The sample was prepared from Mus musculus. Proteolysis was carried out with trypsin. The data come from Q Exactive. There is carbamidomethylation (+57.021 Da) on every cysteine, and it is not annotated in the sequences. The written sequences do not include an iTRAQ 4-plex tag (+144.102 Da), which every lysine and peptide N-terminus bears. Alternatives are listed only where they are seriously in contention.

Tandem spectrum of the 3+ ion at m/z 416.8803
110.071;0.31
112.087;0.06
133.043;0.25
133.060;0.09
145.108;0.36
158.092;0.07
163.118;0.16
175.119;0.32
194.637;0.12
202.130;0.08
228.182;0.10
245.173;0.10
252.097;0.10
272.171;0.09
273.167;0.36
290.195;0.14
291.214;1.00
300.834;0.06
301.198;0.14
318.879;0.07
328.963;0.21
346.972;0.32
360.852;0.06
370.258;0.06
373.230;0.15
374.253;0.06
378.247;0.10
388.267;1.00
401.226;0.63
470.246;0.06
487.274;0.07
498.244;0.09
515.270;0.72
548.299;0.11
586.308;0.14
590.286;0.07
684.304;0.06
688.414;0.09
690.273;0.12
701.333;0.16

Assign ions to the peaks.
291.21: y1 +K, 388.27: y2 +P, 194.64: y2^2+, 548.30: y3 +C, 202.13: b1 +G, 273.17: b2 +A, 401.23: b3 +Q, 515.27: b4 +N, 586.31: b5 +A, 701.33: b6 +D, 370.26: y2-18, 498.24: b4-17, 684.30: b6-17, 245.17: a2, 373.23: a3, 487.27: a4, 133.04: imm. C(cam), 145.11: intact tag

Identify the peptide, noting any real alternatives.
* GAQNADCPK (0.99)

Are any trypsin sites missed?
No site was missed.

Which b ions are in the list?
b1, b2, b3, b4, b5 and b6.